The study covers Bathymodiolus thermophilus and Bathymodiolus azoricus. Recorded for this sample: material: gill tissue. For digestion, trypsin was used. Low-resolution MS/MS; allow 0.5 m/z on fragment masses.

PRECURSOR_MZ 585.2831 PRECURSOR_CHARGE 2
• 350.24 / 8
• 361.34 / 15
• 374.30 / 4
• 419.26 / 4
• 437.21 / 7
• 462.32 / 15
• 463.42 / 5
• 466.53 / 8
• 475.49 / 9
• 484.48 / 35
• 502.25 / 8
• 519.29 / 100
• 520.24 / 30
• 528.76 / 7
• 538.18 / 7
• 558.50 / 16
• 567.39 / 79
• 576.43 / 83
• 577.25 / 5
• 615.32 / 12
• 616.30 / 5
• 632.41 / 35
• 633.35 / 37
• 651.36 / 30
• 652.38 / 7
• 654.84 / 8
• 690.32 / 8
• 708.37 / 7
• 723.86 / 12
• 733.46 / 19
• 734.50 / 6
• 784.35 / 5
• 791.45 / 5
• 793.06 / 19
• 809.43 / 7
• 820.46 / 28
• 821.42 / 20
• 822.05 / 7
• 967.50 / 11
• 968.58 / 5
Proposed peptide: SDFSTIGTWR
Conf.: 0.99
Modified residues: none
Calculated monoisotopic mass: 1168.5513 Da
Intensity explained: 74%
Backbone bonds with an ion: 7 of 9
Annotation:
350.24 → b3
361.34 → y2
419.26 → b4-18
437.21 → b4
462.32 → y3
463.42 → y3 iso1
475.49 → y8-18^2
484.48 → y8^2
502.25 → y4-17
519.29 → y4
520.24 → y4 iso1
538.18 → b5
576.43 → parent-18^2
615.32 → y5-17
616.30 → y5-17 iso1
632.41 → y5
633.35 → b6-18
651.36 → b6
652.38 → b6 iso1
690.32 → b7-18
708.37 → b7
733.46 → y6
734.50 → y6 iso1
791.45 → b8-18
809.43 → b8
820.46 → y7
967.50 → y8
968.58 → y8 iso1